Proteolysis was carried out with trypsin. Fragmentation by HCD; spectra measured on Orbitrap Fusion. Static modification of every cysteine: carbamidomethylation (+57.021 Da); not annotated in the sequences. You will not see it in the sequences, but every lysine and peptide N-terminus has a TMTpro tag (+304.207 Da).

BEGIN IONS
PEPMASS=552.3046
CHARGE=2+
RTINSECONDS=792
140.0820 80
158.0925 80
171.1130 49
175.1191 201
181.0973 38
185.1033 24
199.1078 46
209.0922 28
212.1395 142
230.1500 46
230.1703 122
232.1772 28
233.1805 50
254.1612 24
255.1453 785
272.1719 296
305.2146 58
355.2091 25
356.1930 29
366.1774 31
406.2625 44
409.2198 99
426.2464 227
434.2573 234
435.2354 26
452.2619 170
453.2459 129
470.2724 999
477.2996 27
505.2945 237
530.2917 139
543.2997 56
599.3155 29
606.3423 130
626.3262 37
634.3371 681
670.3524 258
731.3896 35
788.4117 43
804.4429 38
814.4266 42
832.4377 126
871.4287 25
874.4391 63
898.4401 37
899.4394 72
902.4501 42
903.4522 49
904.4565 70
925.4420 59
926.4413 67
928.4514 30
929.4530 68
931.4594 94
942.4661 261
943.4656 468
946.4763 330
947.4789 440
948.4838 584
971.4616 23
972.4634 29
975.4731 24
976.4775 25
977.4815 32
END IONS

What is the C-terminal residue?
Arginine [R].

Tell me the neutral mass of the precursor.
From (m/z − 1.00728) × 2 we get 1102.595 Da.

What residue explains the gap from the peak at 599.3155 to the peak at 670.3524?
The gap is 71.0369, which matches alanine (A), residue mass 71.0371.

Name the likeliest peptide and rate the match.
EAEPTPR
Confidence in the match: 99%
Runners-up: none in contention

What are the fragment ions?
175.1191: y1, 272.1719: y2, 470.2724: y4, 599.3155: y5, 670.3524: y6, 434.2573: b1, 505.2945: b2, 634.3371: b3, 731.3896: b4, 832.4377: b5, 158.0925: y1-NH3, 254.1612: y2-H2O, 255.1453: y2-NH3, 355.2091: y3-H2O, 356.1930: y3-NH3, 452.2619: y4-H2O, 453.2459: y4-NH3, 814.4266: b5-H2O, 406.2625: a1, 477.2996: a2, 606.3423: a3, 804.4429: a5, 543.2997: precursor-H2O++, 171.1130: internal PT-CO, 181.0973: internal PT-H2O, 199.1078: internal PT, 305.2146: whole tag

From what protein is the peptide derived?
Ubiquitin carboxyl-terminal hydrolase 39 (Usp39, A6IAA2), residues 53 to 59.

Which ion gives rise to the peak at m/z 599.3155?
The ion y5 accounts for m/z 599.3155: the last 5 residues (EPTPR), charge 1+.

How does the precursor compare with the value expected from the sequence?
The error is +0.3 ppm, given a calculated m/z of 552.3044.